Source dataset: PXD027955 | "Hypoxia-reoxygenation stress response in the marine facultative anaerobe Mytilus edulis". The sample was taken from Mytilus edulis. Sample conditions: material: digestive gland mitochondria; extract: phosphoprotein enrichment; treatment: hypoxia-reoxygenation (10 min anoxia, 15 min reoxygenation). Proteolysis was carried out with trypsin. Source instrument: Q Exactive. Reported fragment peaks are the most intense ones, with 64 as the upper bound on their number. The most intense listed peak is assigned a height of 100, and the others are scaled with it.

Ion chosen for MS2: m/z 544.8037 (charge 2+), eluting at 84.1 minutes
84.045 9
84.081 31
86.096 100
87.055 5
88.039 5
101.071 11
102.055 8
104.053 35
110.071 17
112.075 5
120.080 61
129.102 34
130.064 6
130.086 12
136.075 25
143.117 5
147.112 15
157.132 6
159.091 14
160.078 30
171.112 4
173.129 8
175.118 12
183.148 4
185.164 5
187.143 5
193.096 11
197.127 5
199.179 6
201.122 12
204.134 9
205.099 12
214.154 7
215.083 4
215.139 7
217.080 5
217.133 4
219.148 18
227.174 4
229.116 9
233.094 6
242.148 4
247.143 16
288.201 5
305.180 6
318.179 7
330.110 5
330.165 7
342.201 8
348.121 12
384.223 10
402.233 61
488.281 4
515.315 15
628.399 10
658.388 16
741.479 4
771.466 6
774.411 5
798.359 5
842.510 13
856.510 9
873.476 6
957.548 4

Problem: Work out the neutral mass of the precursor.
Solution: Mass (neutral) 1087.593 Da, computed as (m/z − 1.00728) × 2.

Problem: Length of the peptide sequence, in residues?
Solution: Length: 10 residues.

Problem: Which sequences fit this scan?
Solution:
* MTDLLLPTGK, 99%

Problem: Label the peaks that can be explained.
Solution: 147.11 (y1), 204.13 (y2), 305.18 (y3), 402.23 (y4), 515.32 (y5), 628.40 (y6), 741.48 (y7), 856.51 (y8), 957.55 (y9), 233.09 (b2), 348.12 (b3), 129.10 (y1-H2O), 130.09 (y1-NH3), 384.22 (y4-H2O), 215.08 (b2-H2O), 330.11 (b3-H2O), 205.10 (a2), 330.17 (int TDL), 342.20 (int DLL), 84.08 (imm K-NH3), 86.10 (imm L/I), 88.04 (imm D), 104.05 (imm M)

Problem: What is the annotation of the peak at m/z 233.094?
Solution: Peak m/z 233.094 -> b2: the first 2 residues (MT), charge 1+.

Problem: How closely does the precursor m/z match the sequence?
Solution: Against the calculated m/z of 544.8046, the error is -1.7 ppm.

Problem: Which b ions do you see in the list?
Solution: b2 and b3.